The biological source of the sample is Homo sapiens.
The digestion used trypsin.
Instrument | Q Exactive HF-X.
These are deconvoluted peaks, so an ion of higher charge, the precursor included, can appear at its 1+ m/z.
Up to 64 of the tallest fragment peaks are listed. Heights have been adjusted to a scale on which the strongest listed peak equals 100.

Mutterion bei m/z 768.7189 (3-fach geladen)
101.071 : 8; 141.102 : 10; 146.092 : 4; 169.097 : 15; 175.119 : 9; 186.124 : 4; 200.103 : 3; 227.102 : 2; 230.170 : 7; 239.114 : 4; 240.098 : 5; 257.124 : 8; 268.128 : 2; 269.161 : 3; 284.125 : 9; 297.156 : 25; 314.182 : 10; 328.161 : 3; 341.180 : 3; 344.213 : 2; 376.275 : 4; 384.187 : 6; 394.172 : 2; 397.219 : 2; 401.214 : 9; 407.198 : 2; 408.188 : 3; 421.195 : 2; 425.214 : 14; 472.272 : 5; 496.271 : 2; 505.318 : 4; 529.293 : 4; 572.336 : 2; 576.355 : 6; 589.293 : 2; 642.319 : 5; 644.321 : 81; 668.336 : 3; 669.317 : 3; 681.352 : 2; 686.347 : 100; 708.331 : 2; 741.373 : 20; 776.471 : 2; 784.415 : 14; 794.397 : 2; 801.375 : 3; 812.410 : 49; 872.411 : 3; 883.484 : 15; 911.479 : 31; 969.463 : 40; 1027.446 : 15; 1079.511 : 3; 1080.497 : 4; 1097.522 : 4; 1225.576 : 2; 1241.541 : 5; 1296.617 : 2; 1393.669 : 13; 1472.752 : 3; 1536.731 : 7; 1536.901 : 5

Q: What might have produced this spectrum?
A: (tmt)-GGQGDPAVPAQQPADPSTPER (prob. 99%)

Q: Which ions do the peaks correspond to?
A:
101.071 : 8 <Q immonium>; 141.102 : 10 <PA-CO internal>; 146.092 : 4 <?>; 169.097 : 15 <PA internal>; 175.119 : 9 <y1>; 186.124 : 4 <?>; 200.103 : 3 <AQ internal>; 227.102 : 2 <PE internal>; 230.170 : 7 <tag ion>; 239.114 : 4 <?>; 240.098 : 5 <?>; 257.124 : 8 <QQ internal>; 268.128 : 2 <?>; 269.161 : 3 <?>; 284.125 : 9 <DPA internal>; 297.156 : 25 <PAQ internal>; 314.182 : 10 <?>; 328.161 : 3 <AQQ internal>; 341.180 : 3 <?>; 344.213 : 2 <b2>; 376.275 : 4 <?>; 384.187 : 6 <y3-NH3>; 394.172 : 2 <?>; 397.219 : 2 <?>; 401.214 : 9 <y3>; 407.198 : 2 <?>; 408.188 : 3 <?>; 421.195 : 2 <?>; 425.214 : 14 <PAQQ internal>; 472.272 : 5 <b3>; 496.271 : 2 <?>; 505.318 : 4 <?>; 529.293 : 4 <b4>; 572.336 : 2 <?>; 576.355 : 6 <?>; 589.293 : 2 <y5>; 642.319 : 5 <?>; 644.321 : 81 <b5>; 668.336 : 3 <y6-H2O>; 669.317 : 3 <y6-NH3>; 681.352 : 2 <?>; 686.347 : 100 <y6>; 708.331 : 2 <?>; 741.373 : 20 <b6>; 776.471 : 2 <?>; 784.415 : 14 <a7>; 794.397 : 2 <b7-H2O>; 801.375 : 3 <y7>; 812.410 : 49 <b7>; 872.411 : 3 <y8>; 883.484 : 15 <a8>; 911.479 : 31 <b8>; 969.463 : 40 <y9>; 1027.446 : 15 <?>; 1079.511 : 3 <y10-H2O>; 1080.497 : 4 <y10-NH3>; 1097.522 : 4 <y10>; 1225.576 : 2 <y11>; 1241.541 : 5 <?>; 1296.617 : 2 <y12>; 1393.669 : 13 <y13>; 1472.752 : 3 <?>; 1536.731 : 7 <?>; 1536.901 : 5 <?>

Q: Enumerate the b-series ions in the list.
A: b2, b3, b4, b5, b6, b7 and b8.

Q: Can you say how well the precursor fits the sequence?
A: The theoretical value, m/z 768.7188, yields a relative error of +0.2 ppm.

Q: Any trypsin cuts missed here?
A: No.